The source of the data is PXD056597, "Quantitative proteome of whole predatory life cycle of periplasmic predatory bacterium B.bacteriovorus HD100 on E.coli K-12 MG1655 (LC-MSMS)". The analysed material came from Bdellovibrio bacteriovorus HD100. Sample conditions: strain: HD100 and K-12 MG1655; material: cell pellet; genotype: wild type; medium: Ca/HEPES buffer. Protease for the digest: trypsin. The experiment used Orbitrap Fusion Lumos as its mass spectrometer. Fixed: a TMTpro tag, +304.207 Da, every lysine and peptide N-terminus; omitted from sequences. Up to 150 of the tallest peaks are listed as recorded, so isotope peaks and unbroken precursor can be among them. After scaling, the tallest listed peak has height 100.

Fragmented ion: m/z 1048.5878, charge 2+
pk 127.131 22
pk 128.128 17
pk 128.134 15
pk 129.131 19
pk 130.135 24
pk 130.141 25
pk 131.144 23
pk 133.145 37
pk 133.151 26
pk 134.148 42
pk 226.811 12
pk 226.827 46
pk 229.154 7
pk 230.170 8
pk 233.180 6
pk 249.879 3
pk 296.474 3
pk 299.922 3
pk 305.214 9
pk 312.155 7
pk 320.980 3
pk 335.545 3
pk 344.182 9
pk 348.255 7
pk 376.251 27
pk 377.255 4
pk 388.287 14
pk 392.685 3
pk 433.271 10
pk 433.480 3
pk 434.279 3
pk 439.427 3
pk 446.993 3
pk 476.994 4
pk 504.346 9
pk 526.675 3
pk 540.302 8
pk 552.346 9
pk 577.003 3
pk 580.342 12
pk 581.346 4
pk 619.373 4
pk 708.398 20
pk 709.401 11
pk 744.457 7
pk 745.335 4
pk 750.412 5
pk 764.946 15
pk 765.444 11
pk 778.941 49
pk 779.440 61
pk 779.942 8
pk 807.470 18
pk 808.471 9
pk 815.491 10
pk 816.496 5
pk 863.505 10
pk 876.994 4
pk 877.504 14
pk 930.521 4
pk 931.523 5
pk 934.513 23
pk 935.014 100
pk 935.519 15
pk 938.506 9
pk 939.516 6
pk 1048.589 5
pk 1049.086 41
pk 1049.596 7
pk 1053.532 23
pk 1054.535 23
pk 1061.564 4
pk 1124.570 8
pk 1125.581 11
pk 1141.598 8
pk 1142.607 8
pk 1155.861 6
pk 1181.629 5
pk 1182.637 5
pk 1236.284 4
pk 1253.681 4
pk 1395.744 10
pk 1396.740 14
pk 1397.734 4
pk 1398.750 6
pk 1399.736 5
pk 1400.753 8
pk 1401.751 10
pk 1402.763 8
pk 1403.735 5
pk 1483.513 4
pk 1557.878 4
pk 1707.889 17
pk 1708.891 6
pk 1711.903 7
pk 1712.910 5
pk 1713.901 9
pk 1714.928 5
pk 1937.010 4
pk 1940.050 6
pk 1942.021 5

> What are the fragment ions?
y2 +PL 229.154, y3 +D 344.182, y5 +PV 540.302, b1 +A 376.251, b2 +G 433.271, b3 +F 580.342, b4 +Q 708.398, b5 +V 807.470, b6 +M 938.506, b7 +D 1053.532, b8 +A 1124.570, b9^2 +K 778.941, b11^2 +PV 876.994, b12^2 +D 934.513, y11-NH3^2 750.412, a1 348.255, a3 552.346, precursor^2 1048.589, internal-PVD 312.155, internal-DAK 619.373, internal-KPVD 744.457, cleaved tag 305.214, reporter ion 127.131, reporter ion 128.128, reporter ion 128.134, reporter ion 129.131, reporter ion 130.135, reporter ion 130.141, reporter ion 131.144, reporter ion 133.145, reporter ion 133.151, reporter ion 134.148, b1 iso1 377.255, b2 iso1 434.279, b3 iso1 581.346, b4 iso1 709.401, b9^2 iso1 779.440, b9^2 iso2 779.942, b5 iso1 808.471, b6 iso1 939.516, b7 iso1 1054.535, b8 iso1 1125.581

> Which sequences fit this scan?
AGFQVMDAKPVDPL
Estimated confidence: almost certain

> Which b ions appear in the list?
b1, b2, b3, b4, b5, b6, b7, b8, b9, b11 and b12.

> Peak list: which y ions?
y2, y3 and y5.

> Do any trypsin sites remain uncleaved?
No.

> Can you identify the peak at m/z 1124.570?
It is b8 at m/z 1124.570: the first 8 residues (AGFQVMDA), charge 1+.